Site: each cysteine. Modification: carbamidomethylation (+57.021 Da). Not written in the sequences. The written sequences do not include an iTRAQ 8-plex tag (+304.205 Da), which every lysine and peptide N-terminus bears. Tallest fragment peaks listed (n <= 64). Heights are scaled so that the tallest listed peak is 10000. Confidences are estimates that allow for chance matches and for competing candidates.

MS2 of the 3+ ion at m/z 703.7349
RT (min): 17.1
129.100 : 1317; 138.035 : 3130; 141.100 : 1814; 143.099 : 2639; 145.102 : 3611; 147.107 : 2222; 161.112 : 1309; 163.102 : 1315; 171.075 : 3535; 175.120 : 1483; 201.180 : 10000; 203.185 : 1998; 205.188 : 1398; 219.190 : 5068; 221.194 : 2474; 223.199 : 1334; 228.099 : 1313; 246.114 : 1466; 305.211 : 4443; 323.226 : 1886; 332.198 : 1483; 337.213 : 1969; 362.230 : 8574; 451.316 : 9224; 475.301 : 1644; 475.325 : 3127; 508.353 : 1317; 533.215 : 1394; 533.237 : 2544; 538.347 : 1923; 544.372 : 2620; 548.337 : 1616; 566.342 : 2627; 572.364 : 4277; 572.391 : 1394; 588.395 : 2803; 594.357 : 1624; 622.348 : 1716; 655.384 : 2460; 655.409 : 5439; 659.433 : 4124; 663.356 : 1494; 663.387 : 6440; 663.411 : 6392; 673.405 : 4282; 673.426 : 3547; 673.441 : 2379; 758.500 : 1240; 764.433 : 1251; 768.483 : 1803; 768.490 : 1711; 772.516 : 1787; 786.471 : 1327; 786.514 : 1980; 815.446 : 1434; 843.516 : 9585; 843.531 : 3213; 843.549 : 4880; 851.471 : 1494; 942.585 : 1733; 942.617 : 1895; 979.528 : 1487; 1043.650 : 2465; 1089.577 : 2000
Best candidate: GPITIGVTSGASTPDK (99%)
Modifications: only the fixed ones | Molecular formula: C78[13C]14H157N23[15N]2O30 | Calculated mass: 2108.1939 Da | Intensity explained: 36% | Bond coverage: 13 of 15 | Observed mass: 2108.183 Da | Stretches of unproven order: P2-I3, G10-A11
Peak annotations:
305.211,tag ion
332.198,y3^2
362.230,b1
451.316,y1
544.372,a3
548.337,y2-18
566.342,y2
572.364,b3
655.409,b4-18
663.387,y3
673.426,b4
758.500,a5
764.433,y4
768.490,b5-18
786.514,b5
843.531,b6
851.471,y5
942.585,b7
979.528,y7
1043.650,b8

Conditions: This sample is of Arachis hypogaea origin. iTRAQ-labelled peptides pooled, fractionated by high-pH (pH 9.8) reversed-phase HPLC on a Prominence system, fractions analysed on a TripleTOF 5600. The sample: run type: fraction series; material: shell; extract: high-pH reversed-phase peptide fraction; itraq channels: mixed treatment conditions. Peptides were produced with trypsin as the protease. Instrument = TripleTOF 5600.